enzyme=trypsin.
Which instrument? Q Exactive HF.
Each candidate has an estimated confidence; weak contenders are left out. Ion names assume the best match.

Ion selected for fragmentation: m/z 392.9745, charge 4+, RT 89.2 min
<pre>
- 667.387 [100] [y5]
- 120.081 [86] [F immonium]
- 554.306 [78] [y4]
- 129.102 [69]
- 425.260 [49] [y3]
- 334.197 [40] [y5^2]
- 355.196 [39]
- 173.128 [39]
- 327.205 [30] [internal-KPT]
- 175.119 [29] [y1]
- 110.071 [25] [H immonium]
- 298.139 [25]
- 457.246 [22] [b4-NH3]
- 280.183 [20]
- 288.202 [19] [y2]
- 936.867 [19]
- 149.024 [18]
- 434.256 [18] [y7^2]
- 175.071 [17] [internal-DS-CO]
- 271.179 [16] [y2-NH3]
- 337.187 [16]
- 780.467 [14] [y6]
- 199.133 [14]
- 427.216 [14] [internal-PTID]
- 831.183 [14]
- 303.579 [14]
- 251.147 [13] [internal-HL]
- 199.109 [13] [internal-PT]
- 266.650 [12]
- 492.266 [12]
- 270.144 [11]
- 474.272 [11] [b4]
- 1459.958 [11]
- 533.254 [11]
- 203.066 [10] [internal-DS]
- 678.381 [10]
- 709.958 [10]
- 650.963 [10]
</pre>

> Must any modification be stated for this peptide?
None.

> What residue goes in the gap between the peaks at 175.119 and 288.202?
The spacing of 113.083 matches leucine or isoleucine (L/I), whose residue mass is 113.084.

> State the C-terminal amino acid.
The residue is arginine (R).

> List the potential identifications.
FKPTIDSIIEHLR - confident, 99%

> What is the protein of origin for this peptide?
Heat shock 70 kDa protein 12A (HSPA12A, A0AAA9RXG1), residues 469 to 481.

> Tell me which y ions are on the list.
y1, y2, y3, y4, y5, y6 and y7.